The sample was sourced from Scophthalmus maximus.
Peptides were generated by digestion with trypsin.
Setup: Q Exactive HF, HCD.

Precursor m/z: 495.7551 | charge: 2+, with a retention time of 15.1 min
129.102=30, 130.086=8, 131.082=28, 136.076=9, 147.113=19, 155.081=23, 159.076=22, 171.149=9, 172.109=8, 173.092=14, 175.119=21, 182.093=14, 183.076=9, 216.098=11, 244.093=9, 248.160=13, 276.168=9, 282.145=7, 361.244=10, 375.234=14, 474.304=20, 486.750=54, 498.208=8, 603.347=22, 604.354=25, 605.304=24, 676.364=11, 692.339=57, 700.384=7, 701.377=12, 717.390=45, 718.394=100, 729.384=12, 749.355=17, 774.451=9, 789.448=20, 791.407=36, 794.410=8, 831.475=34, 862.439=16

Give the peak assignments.
y1 +R = 175.12 | y5 = 605.30 | y6 +S = 692.34 | y7 +V = 791.41 | y8 +A = 862.44 | b2-H2O = 182.09 | b2-NH3 = 183.08 | b3-NH3 = 282.15 | a2 = 172.11 | prec-H2O^2 = 486.75

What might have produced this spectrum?
QAVSGMLER - 0.99
Probably co-isolated: SAINEVVTR, 2+, precursor 494.77. Ions: b2 = 159.08 | y2 = 276.17 | y3 = 375.23 | y4 = 474.30 | y5 = 603.35 | y6 = 717.39